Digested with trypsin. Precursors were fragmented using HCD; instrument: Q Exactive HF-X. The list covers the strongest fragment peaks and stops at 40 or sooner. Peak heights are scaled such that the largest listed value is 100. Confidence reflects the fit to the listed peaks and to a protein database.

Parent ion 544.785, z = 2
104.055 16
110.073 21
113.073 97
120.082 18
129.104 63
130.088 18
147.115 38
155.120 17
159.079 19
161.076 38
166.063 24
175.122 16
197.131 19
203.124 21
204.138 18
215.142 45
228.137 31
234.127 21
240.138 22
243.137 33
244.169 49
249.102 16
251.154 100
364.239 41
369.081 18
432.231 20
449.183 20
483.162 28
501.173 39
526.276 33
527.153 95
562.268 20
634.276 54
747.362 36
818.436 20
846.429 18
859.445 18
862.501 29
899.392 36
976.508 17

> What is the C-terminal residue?
That is lysine (K).

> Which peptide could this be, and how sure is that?
ELVLGEEDGK (very strong, 99%)

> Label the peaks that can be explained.
129.104: y_1-H2O | 634.276: y_6 | 215.142: a_2 | 147.115: y_1 | 747.362: y_7 | 243.137: b_2 | 846.429: y_8 | 130.088: y_1-NH3 | 204.138: y_2

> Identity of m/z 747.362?
m/z 747.362 is labelled y_7, which refers to the last 7 residues (LGEEDGK), charge 1+.